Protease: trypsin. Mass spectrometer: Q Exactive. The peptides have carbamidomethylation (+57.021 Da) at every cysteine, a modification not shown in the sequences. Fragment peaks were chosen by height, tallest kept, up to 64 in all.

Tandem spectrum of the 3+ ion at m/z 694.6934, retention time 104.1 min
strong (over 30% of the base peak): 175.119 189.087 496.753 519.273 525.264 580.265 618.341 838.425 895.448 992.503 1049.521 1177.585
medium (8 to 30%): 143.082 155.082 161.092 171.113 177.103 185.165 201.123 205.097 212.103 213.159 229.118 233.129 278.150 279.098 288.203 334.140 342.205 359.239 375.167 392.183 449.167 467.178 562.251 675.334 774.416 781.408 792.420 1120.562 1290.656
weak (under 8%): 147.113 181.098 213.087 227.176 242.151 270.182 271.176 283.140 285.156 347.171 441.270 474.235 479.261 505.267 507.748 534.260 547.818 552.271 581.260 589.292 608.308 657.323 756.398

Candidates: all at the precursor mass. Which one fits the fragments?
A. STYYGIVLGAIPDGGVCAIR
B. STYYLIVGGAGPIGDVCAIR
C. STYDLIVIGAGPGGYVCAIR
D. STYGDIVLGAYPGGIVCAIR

Option C. Ion types: b and y; matched: 6 for A, 6 for B, 20 for C and 6 for D.

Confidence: 0.99
Explained peaks: 992.503: y9, 895.448: y8, 496.753: y9^2, 1049.521: y10, 1177.585: y12, 618.341: y5, 519.273: y4, 175.119: y1, 838.425: y7, 189.087: b2, 525.264: y10^2, 580.265: b5, 781.408: y6, 562.251: b5-18, 155.082: int. GP, 185.165: int. IV-28, 467.178: b4, 161.092: a2, 213.159: int. IV, 229.118: int. DL, 212.103: int. GPG, 792.420: b7, 675.334: b6-18, 449.167: b4-18, 201.123: int. DL-28, 279.098: int. YD, 392.183: int. YDL, 288.203: y2, 359.239: y3, 1290.656: y13, 342.205: int. DLI, 1120.562: y11, 334.140: b3-18, 171.113: int. IG, 375.167: int. PGGY, 774.416: b7-18, 227.176: int. LI, 270.182: int. VIG, 242.151: int. IGA, 505.267: int. YDLI, 589.292: y12^2, 271.176: y2-17, 441.270: int. DLIV, 552.271: y11-17^2, 283.140: int. GAGP, 474.235: int. PGGYV